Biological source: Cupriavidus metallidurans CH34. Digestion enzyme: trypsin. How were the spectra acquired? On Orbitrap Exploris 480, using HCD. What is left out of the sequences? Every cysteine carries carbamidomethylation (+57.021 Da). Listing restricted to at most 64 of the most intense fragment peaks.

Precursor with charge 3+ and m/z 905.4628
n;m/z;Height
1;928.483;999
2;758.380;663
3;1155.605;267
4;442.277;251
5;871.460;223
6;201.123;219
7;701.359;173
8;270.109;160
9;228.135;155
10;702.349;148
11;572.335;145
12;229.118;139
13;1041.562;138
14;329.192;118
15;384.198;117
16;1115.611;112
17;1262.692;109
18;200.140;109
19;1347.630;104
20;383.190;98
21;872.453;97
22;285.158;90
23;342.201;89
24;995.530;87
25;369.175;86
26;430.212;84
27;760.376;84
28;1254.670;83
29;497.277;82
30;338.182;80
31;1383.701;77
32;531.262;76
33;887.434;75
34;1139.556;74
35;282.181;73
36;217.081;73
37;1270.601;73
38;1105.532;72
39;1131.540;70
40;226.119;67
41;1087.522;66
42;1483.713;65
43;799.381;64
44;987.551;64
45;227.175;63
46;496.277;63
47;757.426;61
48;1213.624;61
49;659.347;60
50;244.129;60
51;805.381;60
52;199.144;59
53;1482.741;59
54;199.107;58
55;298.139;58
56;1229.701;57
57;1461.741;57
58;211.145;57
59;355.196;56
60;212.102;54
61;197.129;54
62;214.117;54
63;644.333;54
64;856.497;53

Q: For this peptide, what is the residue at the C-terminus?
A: Arginine, i.e. R.

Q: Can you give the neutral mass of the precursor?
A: 2713.367 Da, calculated as (m/z − 1.00728) × 3.

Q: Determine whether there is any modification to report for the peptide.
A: No reportable modification.

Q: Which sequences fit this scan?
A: SGVWTGSTGQGITDIVNIGIGGSDLGPR
Chance of being right: 99%
Lower-ranked matches: none

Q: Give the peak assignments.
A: 329.19 y3, 442.28 y4, 644.33 y6, 701.36 y7, 758.38 y8, 871.46 y9, 928.48 y10, 1041.56 y11, 1155.61 y12, 1254.67 y13, 244.13 b3, 430.21 b4, 531.26 b5, 1131.54 b12, 1347.63 b14, 226.12 b3-18, 200.14 int NI-28, 201.12 int DI-28, 214.12 int VN, 217.08 int TD, 228.14 int NI, 229.12 int DI, 285.16 int NIG, 383.19 int DLGP

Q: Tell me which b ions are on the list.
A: b3, b4, b5, b12 and b14.

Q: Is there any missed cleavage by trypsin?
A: Count: 0.

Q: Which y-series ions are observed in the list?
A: y3, y4, y6, y7, y8, y9, y10, y11, y12 and y13.

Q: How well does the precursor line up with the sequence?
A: The mass error is -0.2 ppm, as the calculated m/z is 905.4630.